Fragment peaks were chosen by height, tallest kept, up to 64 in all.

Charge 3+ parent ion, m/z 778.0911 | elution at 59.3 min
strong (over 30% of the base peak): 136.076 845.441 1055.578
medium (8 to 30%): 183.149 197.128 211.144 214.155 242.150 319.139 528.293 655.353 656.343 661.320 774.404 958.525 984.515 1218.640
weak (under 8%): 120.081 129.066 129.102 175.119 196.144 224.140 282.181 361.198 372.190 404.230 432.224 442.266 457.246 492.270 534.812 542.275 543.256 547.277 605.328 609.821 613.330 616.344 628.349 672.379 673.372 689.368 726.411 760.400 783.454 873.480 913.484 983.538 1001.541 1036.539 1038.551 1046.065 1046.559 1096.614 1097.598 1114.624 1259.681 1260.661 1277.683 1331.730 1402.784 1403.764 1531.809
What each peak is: 175.119 y1 +R, 361.198 y2 +W, 547.277 y3 +W, 661.320 y4 +N, 774.404 y5 +L, 845.441 y6 +A, 958.525 y7 +L, 1055.578 y8 +P, 528.293 y8^2, 1218.640 y9 +Y, 609.821 y9^2, 1331.730 y10 +I, 1531.809 y12 +EA, 1046.065 y17^2, 242.150 b2 +QI, 673.372 b6, 1001.541 b9 +KEA, 1114.624 b10 +I, 1277.683 b11 +Y, 1038.551 y8-NH3, 224.140 b2-H2O, 372.190 b3-NH3, 542.275 b5-H2O, 543.256 b5-NH3, 655.353 b6-H2O, 656.343 b6-NH3, 783.454 b7-H2O, 913.484 b8-NH3, 457.246 b8-NH3^2, 983.538 b9-H2O, 984.515 b9-NH3, 492.270 b9-H2O^2, 1096.614 b10-H2O, 1097.598 b10-NH3, 1259.681 b11-H2O, 1260.661 b11-NH3, 214.155 a2, 183.149 int PL-CO, 211.144 int PL, 282.181 int PLA, 319.139 int FGN, 432.224 int IFGN, 442.266 int IKEA, 120.081 imm(F), 136.076 imm(Y), 1046.559 y17^2 iso1
Likeliest peptide: QIFGNIKEAIYPLALNWWR, near certain
Molecular formula: C113H166N28O26
Monoisotopic mass: 2331.2528 Da
Mass error: -0.6 ppm
Share of listed intensity explained: 87%
Observed mass: 2331.251 Da
Order not shown by the fragments: Q1-I2, F3-I6, E8-A9

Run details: The method of fragmentation was HCD. Origin: chemical peptide synthesis.